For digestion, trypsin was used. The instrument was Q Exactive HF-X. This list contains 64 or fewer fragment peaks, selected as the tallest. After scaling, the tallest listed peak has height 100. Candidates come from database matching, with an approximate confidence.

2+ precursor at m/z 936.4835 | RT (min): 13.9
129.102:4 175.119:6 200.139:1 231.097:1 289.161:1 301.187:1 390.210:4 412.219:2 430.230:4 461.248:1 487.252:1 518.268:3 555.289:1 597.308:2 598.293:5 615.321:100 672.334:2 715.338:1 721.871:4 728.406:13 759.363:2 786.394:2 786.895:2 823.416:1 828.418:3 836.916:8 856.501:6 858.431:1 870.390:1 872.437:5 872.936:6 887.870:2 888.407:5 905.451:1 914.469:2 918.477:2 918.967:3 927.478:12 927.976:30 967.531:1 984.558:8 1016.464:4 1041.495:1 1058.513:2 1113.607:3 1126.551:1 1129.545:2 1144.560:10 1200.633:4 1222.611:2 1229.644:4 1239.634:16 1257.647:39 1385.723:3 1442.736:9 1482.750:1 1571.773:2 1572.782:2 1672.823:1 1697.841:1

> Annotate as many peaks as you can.
y1 +R (175.119) | y2 +N (289.161) | y3 +T (390.210) | y4 +A (461.248) | y5 +G (518.268) | y7 +IP (728.406) | y8 +K (856.501) | y9 +Q (984.558) | y10 +E (1113.607) | y11 +S (1200.633) | y13 +QG (1385.723) | y14 +G (1442.736) | y14^2 (721.871) | y15 +E (1571.773) | y15^2 (786.394) | y16 +T (1672.823) | y16^2 (836.916) | y17^2 +A (872.437) | b2 +KA (200.139) | b3 +T (301.187) | b4 +E (430.230) | b5 +G (487.252) | b7 +QG (672.334) | b8 +S (759.363) | b9 +E (888.407) | b10 +Q (1016.464) | b11 +K (1144.560) | b12 +I (1257.647) | b15 +PGA (1482.750) | b17 +TN (1697.841) | y9-NH3 (967.531) | b4-H2O (412.219) | b9-H2O (870.390) | b11-H2O (1126.551) | b12-H2O (1239.634) | a12 (1229.644) | precursor-H2O^2 (927.478) | precursor-NH3^2 (927.976) | internal TE (231.097) | y15^2 13C (786.895) | y17^2 13C (872.936) | y15 13C (1572.782)

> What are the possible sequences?
KATEGQGSEQKIPGATNR (confidence 98%)

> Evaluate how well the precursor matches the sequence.
m/z calculated: 936.4821. Resulting error: +1.5 ppm.

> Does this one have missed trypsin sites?
Total missed: 2 (after K1 and K11).

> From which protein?
Antithrombin-III (SERPINC1, P41361, Bos taurus), residues 62 to 79.